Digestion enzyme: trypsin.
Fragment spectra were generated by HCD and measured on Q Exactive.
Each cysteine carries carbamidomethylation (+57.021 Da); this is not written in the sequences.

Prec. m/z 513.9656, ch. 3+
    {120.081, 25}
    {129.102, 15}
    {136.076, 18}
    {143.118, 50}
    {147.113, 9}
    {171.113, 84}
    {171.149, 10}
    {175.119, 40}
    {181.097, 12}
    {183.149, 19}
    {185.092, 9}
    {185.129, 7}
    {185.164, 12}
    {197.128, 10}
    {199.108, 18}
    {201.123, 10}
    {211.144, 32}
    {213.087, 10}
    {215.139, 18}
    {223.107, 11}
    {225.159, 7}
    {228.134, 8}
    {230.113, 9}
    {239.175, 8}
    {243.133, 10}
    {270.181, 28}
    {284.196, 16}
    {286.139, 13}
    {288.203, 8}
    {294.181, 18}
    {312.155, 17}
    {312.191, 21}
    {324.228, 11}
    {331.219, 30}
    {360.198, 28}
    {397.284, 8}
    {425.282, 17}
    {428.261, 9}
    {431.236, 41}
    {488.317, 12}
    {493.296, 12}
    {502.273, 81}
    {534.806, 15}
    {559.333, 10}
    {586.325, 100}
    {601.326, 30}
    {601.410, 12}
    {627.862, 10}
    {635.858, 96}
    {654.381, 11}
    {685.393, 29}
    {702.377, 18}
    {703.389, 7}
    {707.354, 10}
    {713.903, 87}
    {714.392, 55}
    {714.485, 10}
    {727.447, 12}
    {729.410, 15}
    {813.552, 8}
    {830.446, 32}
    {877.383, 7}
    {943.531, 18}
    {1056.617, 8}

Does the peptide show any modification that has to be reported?
Negative.

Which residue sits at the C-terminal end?
R, arginine.

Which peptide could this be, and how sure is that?
LGVVGEVIVDIDRR, 0.99

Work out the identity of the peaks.
143.118: a2, 171.113: b2, 175.119: y1, 270.181: b3, 286.139: int(VGE), 331.219: y2, 493.296: y8++, 559.333: y4, 586.325: y10++, 635.858: y11++, 654.381: b7, 685.393: y12++, 713.903: y13++
Probably co-isolated: AVIPTIITQVAAGQR, 3+, precursor 513.31. Ions: 284.196: b3, 360.198: y3, 431.236: y4, 502.273: y5, 830.446: y8, 943.531: y9, 1056.617: y10